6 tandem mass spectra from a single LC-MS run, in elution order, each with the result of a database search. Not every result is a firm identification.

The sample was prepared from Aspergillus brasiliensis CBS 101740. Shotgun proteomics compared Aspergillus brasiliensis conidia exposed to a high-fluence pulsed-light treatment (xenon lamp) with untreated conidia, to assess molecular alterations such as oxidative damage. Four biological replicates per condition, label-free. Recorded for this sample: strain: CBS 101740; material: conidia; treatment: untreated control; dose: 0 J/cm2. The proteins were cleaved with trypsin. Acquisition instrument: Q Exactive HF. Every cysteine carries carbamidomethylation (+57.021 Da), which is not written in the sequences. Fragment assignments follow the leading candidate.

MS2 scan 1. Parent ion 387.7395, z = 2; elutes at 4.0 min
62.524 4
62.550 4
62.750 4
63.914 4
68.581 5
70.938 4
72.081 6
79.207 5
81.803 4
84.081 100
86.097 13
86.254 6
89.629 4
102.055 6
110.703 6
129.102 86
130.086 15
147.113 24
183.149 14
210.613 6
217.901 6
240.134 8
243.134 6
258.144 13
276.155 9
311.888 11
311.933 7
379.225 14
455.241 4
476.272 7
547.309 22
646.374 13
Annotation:
147.11 → y1 +K
276.16 → y2 +E
476.27 → y4 +SL
547.31 → y5 +A
646.37 → y6 +V
129.10 → y1-H2O
130.09 → y1-NH3
258.14 → y2-H2O
379.23 → parent-NH3++
72.08 → immonium V
84.08 → immonium K-NH3
86.10 → immonium L/I
102.06 → immonium E
Likeliest peptide: KVASLEK [95%]
Modified residues: none | Precursor error: -0.3 ppm | Bond coverage: 5 of 6

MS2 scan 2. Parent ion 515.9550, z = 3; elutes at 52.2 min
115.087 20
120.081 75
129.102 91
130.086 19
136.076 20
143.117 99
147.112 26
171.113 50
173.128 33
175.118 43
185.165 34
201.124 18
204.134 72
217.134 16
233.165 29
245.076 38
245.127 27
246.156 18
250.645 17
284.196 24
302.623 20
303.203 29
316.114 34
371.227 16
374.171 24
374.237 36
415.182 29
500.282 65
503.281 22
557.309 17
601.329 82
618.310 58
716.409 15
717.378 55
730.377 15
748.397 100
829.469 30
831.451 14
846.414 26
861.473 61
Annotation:
147.11 → y1 +K
204.13 → y2 +G
303.20 → y3 +V
374.24 → y4 +A
503.28 → y5 +E
618.31 → y6 +D
717.38 → y7 +V
846.41 → y8 +E
829.47 → b7
129.10 → y1-H2O
130.09 → y1-NH3
316.11 → internal-DEA
374.17 → internal-PFE
415.18 → internal-VDEA
120.08 → immonium F
Likeliest peptide: IKITPFEVDEAVGK [99%]
Modified residues: none | Precursor error: -1.2 ppm | Bond coverage: 8 of 13
Probably mixed in: GILFTPVER/2 at m/z 516.30, with b2 171.11, y1 175.12, b3 284.20, y4 500.28, y5 601.33, y6 748.40

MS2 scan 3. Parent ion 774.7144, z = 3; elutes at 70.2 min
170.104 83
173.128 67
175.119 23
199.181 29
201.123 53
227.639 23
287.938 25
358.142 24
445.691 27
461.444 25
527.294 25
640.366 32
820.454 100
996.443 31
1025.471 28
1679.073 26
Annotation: none made
Likeliest peptide: unidentified

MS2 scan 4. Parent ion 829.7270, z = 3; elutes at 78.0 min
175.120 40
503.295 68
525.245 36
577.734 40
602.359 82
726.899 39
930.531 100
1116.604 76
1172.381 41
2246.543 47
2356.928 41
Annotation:
175.12 → y1 +R
503.30 → y4 +SQL
602.36 → y5 +V
930.53 → y8 +SQI
1116.60 → y9 +W
577.73 → b11-NH3++
Likeliest peptide: NGHGYAQQDAEEAWSQIVSQLR [60%]

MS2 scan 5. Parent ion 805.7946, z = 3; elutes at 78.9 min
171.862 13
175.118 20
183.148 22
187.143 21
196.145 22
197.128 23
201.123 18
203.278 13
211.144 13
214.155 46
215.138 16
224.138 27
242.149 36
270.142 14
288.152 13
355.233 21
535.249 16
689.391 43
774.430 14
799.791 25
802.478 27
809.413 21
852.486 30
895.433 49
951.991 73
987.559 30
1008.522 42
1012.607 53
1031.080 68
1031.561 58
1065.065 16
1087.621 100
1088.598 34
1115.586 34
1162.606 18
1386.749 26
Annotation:
175.12 → y1 +R
689.39 → y6
802.48 → y7 +L
1012.61 → y9 +PL
987.56 → y19++
1031.08 → y20++ +S
1087.62 → y21++ +L
242.15 → b2 +QL
355.23 → b3 +L
224.14 → b2-H2O
852.49 → b8-NH3
1386.75 → b14-NH3
214.16 → a2
799.79 → parent-H2O+++
183.15 → internal-PL-CO
187.14 → internal-TI-CO
197.13 → internal-TI-H2O
201.12 → internal-LS
211.14 → internal-PL
215.14 → internal-TI
535.25 → internal-PPPGAD
Likeliest peptide: QLLSGTIRPPPGADPLLTVLNSR [90%]
Modified residues: none | Precursor error: -1.1 ppm | Bond coverage: 7 of 22

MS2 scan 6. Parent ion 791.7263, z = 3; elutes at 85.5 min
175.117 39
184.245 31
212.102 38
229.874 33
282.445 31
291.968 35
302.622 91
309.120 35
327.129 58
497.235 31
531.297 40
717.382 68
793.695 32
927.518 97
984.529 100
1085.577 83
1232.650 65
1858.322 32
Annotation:
175.12 → y1 +R
531.30 → y4 +WVA
717.38 → y5 +W
927.52 → y7 +PL
984.53 → y8 +G
1085.58 → y9 +T
1232.65 → y10 +F
327.13 → b3-H2O
212.10 → internal-PN
Likeliest peptide: ETNAGDPNLGTAFTGPLWWVAR [90%]
Modified residues: none | Precursor error: +0.9 ppm | Bond coverage: 7 of 21